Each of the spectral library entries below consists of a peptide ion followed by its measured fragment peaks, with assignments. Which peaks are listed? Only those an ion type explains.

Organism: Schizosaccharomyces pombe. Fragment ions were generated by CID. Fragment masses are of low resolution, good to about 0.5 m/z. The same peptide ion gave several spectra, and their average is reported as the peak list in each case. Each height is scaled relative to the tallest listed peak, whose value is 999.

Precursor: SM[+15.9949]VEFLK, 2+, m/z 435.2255
147.1 35 y1
235.1 200 b2
407.3 126 y3
426.1 434 prec-H2O++
463.3 29 b4
536.4 226 y4
537.5 37 y4 M+1
592.3 35 b5-H2O
635.4 999 y5
636.3 113 y5 M+1
705.3 37 b6-H2O
723.4 71 b6
Reliability: 98%

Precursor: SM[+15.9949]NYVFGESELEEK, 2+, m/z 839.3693
387.3 57 y3-H2O
484.1 74 a4
512.2 152 b4
594.3 172 b5-NH3
611.2 157 b5
722.5 56 y12++
734.5 300 y6
740.4 108 b6-H2O
741.3 121 b6-NH3
758.4 117 b6
829.9 458 prec-H2O++
920.4 617 y8
921.4 115 y8 M+1
926.4 50 b8-H2O
927.4 79 b8-NH3
944.4 110 b8
1067.4 999 y9
1068.6 260 y9 M+1
1166.5 454 y10
1167.4 144 y10 M+1
1273.7 56 b11
1329.6 69 y11
1402.6 83 b12
1443.6 138 y12
1444.6 59 y12 M+1
Reliability: 99%

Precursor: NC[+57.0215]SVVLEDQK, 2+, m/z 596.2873
258.1 107 b2-NH3 or y2-NH3
275.0 497 b2 or y2
344.1 198 b3-H2O
390.3 232 y3
443.2 299 b4-H2O
519.2 405 y4
539.3 127 y9++
542.1 320 b5-H2O
632.3 728 y5
633.4 110 y5 M+1
656.3 118 b6-NH3
673.3 121 b6
674.3 70 b6 M+1
714.3 80 y6-NH3
731.4 999 y6
732.4 248 y6 M+1
785.3 107 b7-NH3
830.6 313 y7
831.5 117 y7 M+1
917.4 982 y8 or b8
Reliability: 99%

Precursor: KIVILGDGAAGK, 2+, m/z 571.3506
204.2 71 y2
224.1 30 b2-H2O
242.2 30 b2
257.2 35 y3-H2O
275.2 54 y3
323.3 88 b3-H2O
341.2 73 b3
403.3 403 y5
404.2 30 y5 M+1
436.4 62 b4-H2O
454.4 181 b4
455.2 37 b4 M+1
518.4 218 y6
549.5 103 b5-H2O
562.1 568 prec-H2O++
688.3 619 y8
689.4 119 y8 M+1
739.4 213 b7
740.5 89 b7 M+1
801.5 470 y9
900.5 999 y10
901.5 326 y10 M+1
938.5 141 b10
1013.5 543 y11
1014.5 288 y11 M+1
Reliability: 99%